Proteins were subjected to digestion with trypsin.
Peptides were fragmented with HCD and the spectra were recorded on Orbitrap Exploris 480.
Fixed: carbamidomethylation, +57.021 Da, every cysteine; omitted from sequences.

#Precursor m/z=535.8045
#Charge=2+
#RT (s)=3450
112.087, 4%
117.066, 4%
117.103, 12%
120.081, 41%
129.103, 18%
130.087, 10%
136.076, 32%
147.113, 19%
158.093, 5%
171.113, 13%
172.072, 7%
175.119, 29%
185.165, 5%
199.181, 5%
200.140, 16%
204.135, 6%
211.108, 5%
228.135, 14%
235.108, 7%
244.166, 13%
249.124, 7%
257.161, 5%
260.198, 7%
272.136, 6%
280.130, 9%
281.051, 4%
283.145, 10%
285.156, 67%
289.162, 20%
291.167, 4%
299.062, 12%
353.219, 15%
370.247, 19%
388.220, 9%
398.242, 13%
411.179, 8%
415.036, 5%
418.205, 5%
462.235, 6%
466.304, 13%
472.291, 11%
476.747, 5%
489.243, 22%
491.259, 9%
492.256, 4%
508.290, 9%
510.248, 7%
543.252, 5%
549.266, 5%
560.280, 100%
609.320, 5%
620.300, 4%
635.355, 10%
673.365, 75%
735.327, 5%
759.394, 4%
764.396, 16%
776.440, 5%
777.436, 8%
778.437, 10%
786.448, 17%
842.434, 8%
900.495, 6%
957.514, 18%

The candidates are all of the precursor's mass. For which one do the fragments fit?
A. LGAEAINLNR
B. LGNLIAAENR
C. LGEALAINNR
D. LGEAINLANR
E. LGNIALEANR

The answer is B. The matched b and y ions number 5 for A, 12 for B, 5 for C, 5 for D and 10 for E.

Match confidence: 90%
Explained peaks:
112.09 → R-NH3 immonium
158.09 → y1-NH3+
171.11 → b2+
172.07 → GN internal
175.12 → y1+
200.14 → NL-CO internal
228.14 → NL internal
257.16 → a3+
272.14 → y2-NH3+
285.16 → b3+
289.16 → y2+
370.25 → a4+
398.24 → b4+
418.21 → y3+
489.24 → y4+
543.25 → y5-NH3+
560.28 → y5+
673.37 → y6+
786.45 → y7+
900.50 → y8+
957.51 → y9+
Probably mixed in: SWHVVMQDESTQR, charge 3, m/z 534.92; its peaks: b3+ 411.18, y4+ 491.26, b4+ 510.25, b5+ 609.32, y5+ 620.30, y6+ 735.33